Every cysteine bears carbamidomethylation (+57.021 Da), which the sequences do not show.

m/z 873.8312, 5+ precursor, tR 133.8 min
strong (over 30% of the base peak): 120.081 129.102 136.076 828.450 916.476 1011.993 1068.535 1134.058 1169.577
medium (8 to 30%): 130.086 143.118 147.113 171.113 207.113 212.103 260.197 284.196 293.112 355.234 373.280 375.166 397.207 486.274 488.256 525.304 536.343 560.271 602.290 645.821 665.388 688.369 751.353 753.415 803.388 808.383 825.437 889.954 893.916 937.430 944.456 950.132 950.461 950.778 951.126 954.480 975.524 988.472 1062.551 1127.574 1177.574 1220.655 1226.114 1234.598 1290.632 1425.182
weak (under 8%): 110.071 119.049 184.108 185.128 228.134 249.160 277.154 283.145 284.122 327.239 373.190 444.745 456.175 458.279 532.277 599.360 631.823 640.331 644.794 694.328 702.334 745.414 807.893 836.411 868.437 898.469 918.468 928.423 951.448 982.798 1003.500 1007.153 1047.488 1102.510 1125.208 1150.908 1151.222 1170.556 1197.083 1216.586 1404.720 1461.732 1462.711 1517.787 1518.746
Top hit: LDKPEGLYPNYLNPSSGQWGQHHVSVGGLGDSFYEYLLK
Estimated confidence: 0.90
Lower-ranked matches: -
Chemical formula: C201H290N50O60; Explained intensity: 47%; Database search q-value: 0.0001; Measured neutral mass: 4364.120 Da; Residues whose order the peaks leave open: L1-G6, P9-N10, L12-N13, P14-V26, G27-L29
Annotation:
136.076 → immonium Y
828.450 → y6
120.081 → immonium F
916.476 → b8
129.102 → y1-H2O
753.415 → b7
950.461 → y26+++ isotope
665.388 → y5
1234.598 → y10
975.524 → y7
375.166 → internal-YPN
1062.551 → y8
147.113 → y1
536.343 → y4
260.197 → y2
1127.574 → b10
602.290 → internal-PNYLN
560.271 → internal-PEGLY
645.821 → b11++
1290.632 → b11
1177.574 → y9
950.132 → y26+++
397.207 → internal-PEGL
373.280 → y3
130.086 → y1-NH3
1461.732 → y13
640.331 → b6
228.134 → internal-GGL
898.469 → b8-H2O
456.175 → internal-YEY
284.122 → internal-PEG
110.071 → immonium H
1216.586 → y10-H2O
Probably co-isolated: GILAMLDEECLRPGVVSDSTFLAK (3+), giving b2 171.113, b3 284.196, b4 355.234, b5 486.274, b6 599.360, y8 868.437, y12 1220.655

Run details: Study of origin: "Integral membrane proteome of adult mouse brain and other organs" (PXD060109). Material from Mus musculus was analysed. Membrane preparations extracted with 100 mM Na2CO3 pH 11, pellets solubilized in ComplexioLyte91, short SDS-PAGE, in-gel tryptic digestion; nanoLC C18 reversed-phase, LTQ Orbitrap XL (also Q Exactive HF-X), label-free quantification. Experimental condition: genotype: wild type; material: intestine; extract: integral membrane fraction (carbonate-extracted); time: adult. Enzymatic digestion was performed using trypsin.